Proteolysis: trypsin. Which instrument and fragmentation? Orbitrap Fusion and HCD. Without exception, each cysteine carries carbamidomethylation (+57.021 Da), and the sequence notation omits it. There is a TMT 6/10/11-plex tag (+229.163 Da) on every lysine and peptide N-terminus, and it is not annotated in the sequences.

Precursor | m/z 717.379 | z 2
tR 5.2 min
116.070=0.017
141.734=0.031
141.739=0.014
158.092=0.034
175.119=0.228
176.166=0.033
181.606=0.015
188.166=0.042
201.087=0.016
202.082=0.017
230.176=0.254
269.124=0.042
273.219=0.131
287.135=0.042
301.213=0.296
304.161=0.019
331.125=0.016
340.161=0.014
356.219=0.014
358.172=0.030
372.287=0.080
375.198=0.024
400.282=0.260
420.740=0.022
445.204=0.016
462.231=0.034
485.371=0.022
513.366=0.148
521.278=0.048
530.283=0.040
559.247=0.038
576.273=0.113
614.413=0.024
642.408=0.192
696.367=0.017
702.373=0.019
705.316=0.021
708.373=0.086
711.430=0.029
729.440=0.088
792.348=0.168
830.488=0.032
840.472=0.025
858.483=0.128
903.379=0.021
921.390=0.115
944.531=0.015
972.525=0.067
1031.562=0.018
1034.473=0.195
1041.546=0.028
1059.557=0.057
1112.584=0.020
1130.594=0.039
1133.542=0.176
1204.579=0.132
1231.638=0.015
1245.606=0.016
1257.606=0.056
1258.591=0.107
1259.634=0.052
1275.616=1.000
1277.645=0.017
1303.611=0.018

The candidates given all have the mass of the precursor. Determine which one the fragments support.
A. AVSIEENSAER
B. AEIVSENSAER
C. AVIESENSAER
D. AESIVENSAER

AVIESENSAER, option C.

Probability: 99%
Ion assignments:
ion	m/z
y1	175.119
y2	304.161
y3	375.198
y4	462.231
y5	576.273
y6	705.316
y7	792.348
y8	921.390
y9	1034.473
y10	1133.542
b4	642.408
b5	729.440
b6	858.483
b7	972.525
b8	1059.557
b9	1130.594
b10	1259.634
y1-NH3	158.092
y2-NH3	287.135
y3-NH3	358.172
y4-NH3	445.204
y5-NH3	559.247
y8-H2O	903.379
b5-H2O	711.430
b6-H2O	840.472
b8-H2O	1041.546
b9-H2O	1112.584
a6	830.488
a7	944.531
a8	1031.562
a10	1231.638
prec-H2O++	708.373
internal AE	201.087
internal NS	202.082
internal SEN	331.125